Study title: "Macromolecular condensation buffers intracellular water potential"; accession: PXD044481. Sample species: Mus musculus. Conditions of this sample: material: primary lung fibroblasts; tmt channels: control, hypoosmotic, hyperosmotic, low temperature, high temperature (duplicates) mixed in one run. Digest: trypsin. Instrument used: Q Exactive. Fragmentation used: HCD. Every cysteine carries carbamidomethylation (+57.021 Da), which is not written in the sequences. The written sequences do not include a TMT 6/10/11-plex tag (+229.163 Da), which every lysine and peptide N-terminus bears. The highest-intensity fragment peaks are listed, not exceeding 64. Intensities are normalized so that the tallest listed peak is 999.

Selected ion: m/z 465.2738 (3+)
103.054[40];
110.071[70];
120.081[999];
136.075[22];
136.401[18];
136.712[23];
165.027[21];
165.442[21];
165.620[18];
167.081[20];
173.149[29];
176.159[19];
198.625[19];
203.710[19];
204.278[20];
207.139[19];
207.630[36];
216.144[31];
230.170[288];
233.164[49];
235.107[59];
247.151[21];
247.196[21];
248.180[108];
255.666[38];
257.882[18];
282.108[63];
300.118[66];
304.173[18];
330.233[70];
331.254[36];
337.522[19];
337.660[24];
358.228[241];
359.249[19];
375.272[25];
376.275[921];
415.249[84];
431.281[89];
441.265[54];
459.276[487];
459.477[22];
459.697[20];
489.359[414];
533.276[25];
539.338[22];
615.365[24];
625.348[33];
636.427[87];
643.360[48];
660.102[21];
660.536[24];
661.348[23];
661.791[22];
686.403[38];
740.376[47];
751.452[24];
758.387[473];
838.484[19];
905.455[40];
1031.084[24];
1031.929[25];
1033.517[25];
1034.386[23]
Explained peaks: 120.081 [imm F], 230.170 [intact tag], 282.108 [internal-PSD-H2O], 300.118 [internal-PSD], 330.233 [a1], 358.228 [b1], 359.249 [y1-NH3], 376.275 [y1], 431.281 [a2], 441.265 [b2-H2O], 459.276 [b2], 489.359 [y2], 615.365 [a4], 625.348 [b4-H2O], 636.427 [y3], 643.360 [b4], 740.376 [b5-H2O], 751.452 [y4], 758.387 [b5], 838.484 [y5], 905.455 [b6]
Possible identities:
  QTPSDFLK (firm)
Modifications: only the fixed ones | Molecular formula: C58[13C]8H106N12[15N]2O18 | Calculated monoisotopic mass: 1392.8019 Da | Mass error: -1.6 ppm | Matched intensity: 78% | Source protein: U6 snRNA-associated Sm-like protein LSm6 (Lsm6, P62313) | Residues: 6-13